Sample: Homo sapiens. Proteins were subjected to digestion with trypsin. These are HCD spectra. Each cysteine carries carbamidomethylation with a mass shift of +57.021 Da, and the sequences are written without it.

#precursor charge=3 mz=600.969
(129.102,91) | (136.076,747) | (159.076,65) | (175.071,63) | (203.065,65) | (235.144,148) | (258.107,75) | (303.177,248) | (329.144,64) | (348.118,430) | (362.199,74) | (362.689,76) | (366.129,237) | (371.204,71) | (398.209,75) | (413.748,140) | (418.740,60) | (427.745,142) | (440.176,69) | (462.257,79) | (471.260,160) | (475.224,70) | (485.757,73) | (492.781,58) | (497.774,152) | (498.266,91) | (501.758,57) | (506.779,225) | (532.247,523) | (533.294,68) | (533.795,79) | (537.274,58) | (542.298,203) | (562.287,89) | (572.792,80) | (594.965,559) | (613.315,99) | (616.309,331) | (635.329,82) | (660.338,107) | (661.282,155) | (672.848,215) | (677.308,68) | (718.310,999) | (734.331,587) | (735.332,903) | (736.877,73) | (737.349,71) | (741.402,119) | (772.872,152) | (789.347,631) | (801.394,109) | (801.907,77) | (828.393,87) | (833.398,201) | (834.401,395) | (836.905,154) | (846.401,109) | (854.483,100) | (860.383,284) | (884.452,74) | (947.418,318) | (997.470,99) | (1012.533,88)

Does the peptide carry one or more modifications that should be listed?
No reportable modification.

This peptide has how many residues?
18 amino acid residues.

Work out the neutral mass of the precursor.
Neutral mass = 3 × (m/z − 1.00728) = 1799.885 Da.

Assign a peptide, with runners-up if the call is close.
KRQAEQLSAAGEGGDAGR
Confidence: near certain

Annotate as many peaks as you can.
159.076 = int. SA; 258.107 = int. EQ; 303.177 = y(3); 329.144 = int. QAE; 362.199 = b(6)-H2O++; 362.689 = b(6)-NH3++; 371.204 = b(6)++; 418.740 = b(7)-H2O++; 427.745 = b(7)++; 462.257 = b(8)-H2O++; 471.260 = b(8)++; 475.224 = y(5); 497.774 = b(9)-H2O++; 498.266 = b(9)-NH3++; 506.779 = b(9)++; 532.247 = y(6); 533.294 = b(10)-H2O++; 533.795 = b(10)-H2O++ isotope; 542.298 = b(10)++; 594.965 = precursor-H2O+++; 635.329 = b(12)++; 718.310 = y(8); 741.402 = b(6); 789.347 = y(9); 828.393 = y(17)-NH3++; 836.905 = y(17)++; 854.483 = b(7); 860.383 = y(10); 947.418 = y(11)

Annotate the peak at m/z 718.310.
The peak at m/z 718.310 belongs to y(8), i.e. the last 8 residues (GEGGDAGR), charge 1+.

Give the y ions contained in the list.
y3, y5, y6, y8, y9, y10, y11 and y17.

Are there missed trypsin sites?
The chain stayed uncut after K1 and R2, which makes 2.